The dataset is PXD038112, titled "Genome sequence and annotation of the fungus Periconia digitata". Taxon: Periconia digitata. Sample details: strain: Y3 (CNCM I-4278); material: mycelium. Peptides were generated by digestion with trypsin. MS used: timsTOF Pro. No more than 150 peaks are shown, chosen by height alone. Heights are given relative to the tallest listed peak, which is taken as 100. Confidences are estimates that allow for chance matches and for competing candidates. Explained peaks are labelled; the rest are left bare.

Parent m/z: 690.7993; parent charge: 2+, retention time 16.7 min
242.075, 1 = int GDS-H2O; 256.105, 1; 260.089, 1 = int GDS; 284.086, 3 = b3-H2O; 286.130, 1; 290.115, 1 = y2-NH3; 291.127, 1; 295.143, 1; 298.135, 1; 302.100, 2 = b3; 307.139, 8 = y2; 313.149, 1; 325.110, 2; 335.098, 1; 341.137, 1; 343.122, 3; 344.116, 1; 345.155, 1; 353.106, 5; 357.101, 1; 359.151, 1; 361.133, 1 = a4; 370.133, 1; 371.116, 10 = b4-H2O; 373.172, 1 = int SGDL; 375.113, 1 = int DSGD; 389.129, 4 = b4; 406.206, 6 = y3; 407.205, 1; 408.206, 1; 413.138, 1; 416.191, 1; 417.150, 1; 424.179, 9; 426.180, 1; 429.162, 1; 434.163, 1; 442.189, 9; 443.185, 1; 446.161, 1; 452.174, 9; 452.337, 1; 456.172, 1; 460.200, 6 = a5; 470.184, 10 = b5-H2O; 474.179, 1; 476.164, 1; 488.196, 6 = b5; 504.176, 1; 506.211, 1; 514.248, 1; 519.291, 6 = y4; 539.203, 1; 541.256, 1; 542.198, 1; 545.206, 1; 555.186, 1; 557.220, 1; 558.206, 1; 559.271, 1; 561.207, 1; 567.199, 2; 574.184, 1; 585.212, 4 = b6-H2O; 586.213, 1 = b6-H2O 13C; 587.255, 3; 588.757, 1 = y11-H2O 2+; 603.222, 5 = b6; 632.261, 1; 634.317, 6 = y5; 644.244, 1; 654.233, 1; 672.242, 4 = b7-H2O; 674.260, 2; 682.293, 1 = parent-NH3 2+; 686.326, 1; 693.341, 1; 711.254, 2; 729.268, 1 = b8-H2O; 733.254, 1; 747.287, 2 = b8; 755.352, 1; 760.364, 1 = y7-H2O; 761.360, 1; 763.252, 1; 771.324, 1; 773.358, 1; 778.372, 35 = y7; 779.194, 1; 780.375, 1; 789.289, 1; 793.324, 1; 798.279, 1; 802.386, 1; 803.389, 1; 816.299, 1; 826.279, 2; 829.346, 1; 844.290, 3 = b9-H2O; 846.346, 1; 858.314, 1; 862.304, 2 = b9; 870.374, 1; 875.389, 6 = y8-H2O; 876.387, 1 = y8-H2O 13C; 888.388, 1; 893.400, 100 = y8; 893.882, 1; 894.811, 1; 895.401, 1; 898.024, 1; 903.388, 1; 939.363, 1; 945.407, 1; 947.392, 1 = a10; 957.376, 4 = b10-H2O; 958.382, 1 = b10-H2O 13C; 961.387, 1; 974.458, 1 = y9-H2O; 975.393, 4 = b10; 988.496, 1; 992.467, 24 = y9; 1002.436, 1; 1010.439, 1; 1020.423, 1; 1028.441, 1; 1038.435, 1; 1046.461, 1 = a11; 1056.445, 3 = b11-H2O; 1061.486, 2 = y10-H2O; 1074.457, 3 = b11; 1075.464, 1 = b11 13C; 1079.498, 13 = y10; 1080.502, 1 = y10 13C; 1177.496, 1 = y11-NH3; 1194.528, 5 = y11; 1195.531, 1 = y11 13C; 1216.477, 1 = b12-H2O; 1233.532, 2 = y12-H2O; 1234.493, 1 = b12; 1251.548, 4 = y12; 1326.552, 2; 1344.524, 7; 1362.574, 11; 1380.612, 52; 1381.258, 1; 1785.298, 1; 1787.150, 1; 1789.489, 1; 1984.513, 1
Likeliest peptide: EGDSVDSGDLVC(+57.02)K
Confidence: near certain
PTMs: carbamidomethylation on C12
Theoretical neutral mass: 1379.5875 Da
Mass error: -2.5 ppm
Cleavages seen: 11 of 12
Species: Periconia digitata
Order not fixed by the main ion series: S7-G8